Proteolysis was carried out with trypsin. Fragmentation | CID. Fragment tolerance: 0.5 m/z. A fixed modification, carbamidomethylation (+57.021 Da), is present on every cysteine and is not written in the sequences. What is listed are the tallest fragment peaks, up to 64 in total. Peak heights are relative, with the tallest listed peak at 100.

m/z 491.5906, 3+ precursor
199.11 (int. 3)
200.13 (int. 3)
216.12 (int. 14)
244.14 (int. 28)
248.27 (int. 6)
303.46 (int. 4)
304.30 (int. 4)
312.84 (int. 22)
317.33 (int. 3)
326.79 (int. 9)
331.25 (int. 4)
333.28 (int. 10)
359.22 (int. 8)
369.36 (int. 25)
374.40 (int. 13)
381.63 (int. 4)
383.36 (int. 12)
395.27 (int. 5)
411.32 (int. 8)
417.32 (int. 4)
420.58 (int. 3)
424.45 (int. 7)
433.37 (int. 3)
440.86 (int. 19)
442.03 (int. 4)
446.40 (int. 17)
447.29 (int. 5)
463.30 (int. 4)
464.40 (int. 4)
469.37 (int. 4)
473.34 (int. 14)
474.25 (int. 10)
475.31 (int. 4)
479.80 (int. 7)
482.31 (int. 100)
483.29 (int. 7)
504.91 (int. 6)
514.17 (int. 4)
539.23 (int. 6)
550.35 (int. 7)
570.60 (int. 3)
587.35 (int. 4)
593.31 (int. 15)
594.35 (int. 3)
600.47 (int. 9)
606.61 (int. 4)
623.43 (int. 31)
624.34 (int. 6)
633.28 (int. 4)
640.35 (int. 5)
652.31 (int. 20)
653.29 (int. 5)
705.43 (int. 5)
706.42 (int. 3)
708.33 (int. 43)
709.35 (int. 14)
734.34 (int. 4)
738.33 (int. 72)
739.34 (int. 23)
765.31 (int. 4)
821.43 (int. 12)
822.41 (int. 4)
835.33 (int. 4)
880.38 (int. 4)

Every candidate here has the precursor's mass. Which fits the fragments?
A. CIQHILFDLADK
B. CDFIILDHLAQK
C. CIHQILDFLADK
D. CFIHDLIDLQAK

The answer is C. b and y ions matched to peaks: 14 for A, 1 for B, 17 for C and 0 for D.

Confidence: almost certain, 99%
Fragment assignments:
333.28 y3
446.40 y4
593.31 y5
708.33 y6
821.43 y7
600.47 y10^2
539.23 b4
652.31 b5
326.79 b5^2
765.31 b6
383.36 b6^2
880.38 b7
440.86 b7^2
244.14 y2-18
374.40 b6-18^2
411.32 y7^2 or b3
447.29 y4 iso1
594.35 y5 iso1
653.29 b5 iso1
709.35 y6 iso1
822.41 y7 iso1